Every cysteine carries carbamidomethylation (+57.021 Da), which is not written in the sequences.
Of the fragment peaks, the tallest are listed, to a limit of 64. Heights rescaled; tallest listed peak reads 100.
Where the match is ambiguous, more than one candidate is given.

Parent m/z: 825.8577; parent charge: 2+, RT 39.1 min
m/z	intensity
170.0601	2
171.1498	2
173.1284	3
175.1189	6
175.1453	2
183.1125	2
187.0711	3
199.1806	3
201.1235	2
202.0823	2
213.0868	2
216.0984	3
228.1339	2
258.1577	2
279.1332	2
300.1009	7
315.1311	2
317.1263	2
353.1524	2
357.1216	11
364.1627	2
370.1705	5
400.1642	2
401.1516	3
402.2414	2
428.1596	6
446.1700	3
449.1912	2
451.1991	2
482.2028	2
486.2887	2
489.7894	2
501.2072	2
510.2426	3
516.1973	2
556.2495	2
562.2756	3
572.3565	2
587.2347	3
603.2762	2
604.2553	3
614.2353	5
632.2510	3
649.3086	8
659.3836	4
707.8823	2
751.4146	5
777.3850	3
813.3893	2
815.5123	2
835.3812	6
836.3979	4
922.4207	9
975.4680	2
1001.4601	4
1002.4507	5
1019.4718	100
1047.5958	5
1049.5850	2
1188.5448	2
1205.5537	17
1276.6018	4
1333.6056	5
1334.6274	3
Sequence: EGMGAWPSWSLNCR
Probability: 99%
PTMs: only the fixed ones
Molecular formula: C71H103N21O21S2
Mass error: -4.3 ppm
Backbone bonds with an ion: 11 of 13
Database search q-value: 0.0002
Source protein: Lysozyme-like protein 4 isoform X1 (LYZL4, A0A8U0SWC1)
Order taken from the database: E1-G2, N12-C13
Labelled peaks:
170.0601	2	none
171.1498	2	none
173.1284	3	int SL-CO
175.1189	6	y1
175.1453	2	none
183.1125	2	int SL-H2O
187.0711	3	b2
199.1806	3	none
201.1235	2	int SL
202.0823	2	none
213.0868	2	none
216.0984	3	none
228.1339	2	int LN
258.1577	2	none
279.1332	2	none
300.1009	7	b3-H2O
315.1311	2	none
317.1263	2	int GMGA
353.1524	2	none
357.1216	11	b4-H2O
364.1627	2	none
370.1705	5	none
400.1642	2	none
401.1516	3	none
402.2414	2	none
428.1596	6	b5-H2O
446.1700	3	b5
449.1912	2	y3
451.1991	2	none
482.2028	2	none
486.2887	2	none
489.7894	2	none
501.2072	2	none
510.2426	3	y8^2
516.1973	2	none
556.2495	2	none
562.2756	3	y4
572.3565	2	none
587.2347	3	none
603.2762	2	y9^2
604.2553	3	a6
614.2353	5	b6-H2O
632.2510	3	b6
649.3086	8	y5
659.3836	4	none
707.8823	2	none
751.4146	5	none
777.3850	3	none
813.3893	2	none
815.5123	2	none
835.3812	6	y6
836.3979	4	none
922.4207	9	y7
975.4680	2	none
1001.4601	4	y8-H2O
1002.4507	5	y8-NH3
1019.4718	100	y8
1047.5958	5	none
1049.5850	2	none
1188.5448	2	none
1205.5537	17	y9
1276.6018	4	y10
1333.6056	5	y11
1334.6274	3	none

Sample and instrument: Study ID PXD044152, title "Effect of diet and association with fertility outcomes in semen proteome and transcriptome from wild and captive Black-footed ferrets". Sample from Mustela nigripes. Sample conditions: material: semen (pooled by diet group); method: C18 nanoLC 60 min, Orbitrap Exploris 480, data-dependent acquisition. Enzymatic digestion was performed using trypsin.